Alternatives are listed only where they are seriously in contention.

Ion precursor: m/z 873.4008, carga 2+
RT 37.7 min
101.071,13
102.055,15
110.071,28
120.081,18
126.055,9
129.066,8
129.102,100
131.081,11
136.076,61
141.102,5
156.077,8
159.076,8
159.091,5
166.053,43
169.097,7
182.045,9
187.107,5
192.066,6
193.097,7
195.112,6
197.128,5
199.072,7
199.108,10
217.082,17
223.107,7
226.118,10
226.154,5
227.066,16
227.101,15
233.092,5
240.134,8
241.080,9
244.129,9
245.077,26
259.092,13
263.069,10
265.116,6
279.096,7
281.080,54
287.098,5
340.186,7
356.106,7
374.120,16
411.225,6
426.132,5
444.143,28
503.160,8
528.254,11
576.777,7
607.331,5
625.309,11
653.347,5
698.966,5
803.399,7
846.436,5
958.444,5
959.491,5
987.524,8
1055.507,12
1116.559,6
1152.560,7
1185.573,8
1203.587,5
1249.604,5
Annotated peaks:
| m/z | ion |
|---|---|
| 102.055 | Imm-E |
| 136.076 | Imm-Y |
| 166.053 | y1 |
| 193.097 | a2 |
| 217.082 | y2-CH4SO |
| 263.069 | y2-H2O |
| 281.080 | y2 |
| 340.186 | PEL internal |
| 411.225 | PELA internal |
| 426.132 | y3-H2O |
| 444.143 | y3 |
| 653.347 | PELALE internal |
| 803.399 | b7 |
| 1116.559 | b10 |
| 1185.573 | b11-H2O |
| 1203.587 | b11 |
Rank 1: GYDKPELALESVYDM[+15.9949] (prob. 99%)
Chemical formula: C77H116N16O28S
Monoisotopic mass: 1744.7866 Da
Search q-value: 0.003
Neutral mass: 1744.787 Da

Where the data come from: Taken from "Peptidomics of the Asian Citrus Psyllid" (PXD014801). This sample is of Diaphorina citri origin. A protease was not used on the sample before the peptides were measured. MS/MS acquired on Orbitrap Fusion Lumos.